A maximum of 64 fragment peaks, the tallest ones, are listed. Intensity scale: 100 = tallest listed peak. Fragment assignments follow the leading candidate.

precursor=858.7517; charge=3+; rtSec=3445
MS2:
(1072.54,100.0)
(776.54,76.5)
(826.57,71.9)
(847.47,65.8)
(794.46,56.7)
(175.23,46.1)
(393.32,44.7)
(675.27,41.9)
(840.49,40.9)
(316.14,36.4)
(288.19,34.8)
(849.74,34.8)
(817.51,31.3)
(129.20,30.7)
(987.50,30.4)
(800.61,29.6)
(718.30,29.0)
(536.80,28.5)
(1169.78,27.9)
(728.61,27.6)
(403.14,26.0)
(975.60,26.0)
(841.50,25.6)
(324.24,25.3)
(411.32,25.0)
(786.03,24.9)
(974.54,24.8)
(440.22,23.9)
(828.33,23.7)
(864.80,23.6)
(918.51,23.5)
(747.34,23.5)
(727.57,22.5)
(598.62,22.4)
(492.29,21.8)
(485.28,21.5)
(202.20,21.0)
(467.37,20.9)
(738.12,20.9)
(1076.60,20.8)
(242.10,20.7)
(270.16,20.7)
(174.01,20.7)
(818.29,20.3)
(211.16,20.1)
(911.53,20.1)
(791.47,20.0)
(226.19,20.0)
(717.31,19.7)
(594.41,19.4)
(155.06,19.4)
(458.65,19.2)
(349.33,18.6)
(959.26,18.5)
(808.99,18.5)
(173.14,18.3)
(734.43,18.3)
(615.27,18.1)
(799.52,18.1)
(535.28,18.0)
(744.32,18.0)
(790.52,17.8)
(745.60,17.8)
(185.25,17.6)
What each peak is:
1072.54  y12
776.54  y8
847.47  y9
794.46  y16 2+
175.23  y1
675.27  y7
288.19  y2
987.50  b9
800.61  b14 2+
718.30  b6
536.80  y12 2+
975.60  y11
864.80  b16 2+
918.51  y10
467.37  b4
738.12  y15 2+
270.16  y2-H2O
211.16  b2-H2O
791.47  b14-H2O 2+
Top candidate: VETHNHPTAISPW(diox)PGAATGSGGEIR
P(correct): 85%
Could also be: none of these - 15%
PTMs: dioxidation on W13 | Calculated mass: 2573.2259 Da | Precursor mass error: +2.9 ppm | Explained intensity: 39% | Bonds covered: 12 of 24 | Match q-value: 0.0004 | Neutral mass: 2573.233 Da

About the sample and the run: Organism: Salmonella phage SPN3US. The proteins were cleaved with trypsin. Data acquired on Orbitrap Fusion Lumos. Fragment masses are of low resolution, good to about 0.5 m/z.